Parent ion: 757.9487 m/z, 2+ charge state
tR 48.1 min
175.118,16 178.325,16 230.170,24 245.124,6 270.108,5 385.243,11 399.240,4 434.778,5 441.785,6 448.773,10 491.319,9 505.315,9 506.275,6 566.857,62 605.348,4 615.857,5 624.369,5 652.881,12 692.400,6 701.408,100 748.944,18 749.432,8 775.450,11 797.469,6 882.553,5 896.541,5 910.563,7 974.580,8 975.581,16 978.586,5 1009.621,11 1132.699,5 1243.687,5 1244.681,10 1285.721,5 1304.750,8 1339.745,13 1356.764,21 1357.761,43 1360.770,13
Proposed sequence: LPGDK[TMT6plex]GLVLMSR (99%)
Modifications: a TMT 6/10/11-plex tag on K5
Elemental formula: C64[13C]4H120N17[15N]O18S
Calculated mass: 1513.8853 Da
Error: -1.6 ppm
Share of listed intensity explained: 62%
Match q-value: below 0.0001
Neutral mass: 1513.883 Da
Residues the ladder does not order: L9-S11
Marked peaks:
175.118: y1+
230.170: whole tag
245.124: y2-NH3+
270.108: internal PGD
399.240: b6++
505.315: b8++
506.275: y4+
566.857: y8++
605.348: y5+
615.857: y9-NH3++
624.369: y9++
652.881: y10++
692.400: y11-H2O++
701.408: y11++
748.944: parent-H2O++
749.432: parent-NH3++
775.450: y7+
797.469: b6+
910.563: b7+
1009.621: b8+
1132.699: y8+
1304.750: y10+

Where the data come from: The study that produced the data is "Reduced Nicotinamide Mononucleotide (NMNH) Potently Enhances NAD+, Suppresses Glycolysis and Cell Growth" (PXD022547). The sample was sourced from Homo sapiens. Sample details: material: cultured cells. Proteins were cut into peptides with trypsin. MS2 spectra: HCD, acquired on Orbitrap Fusion Lumos.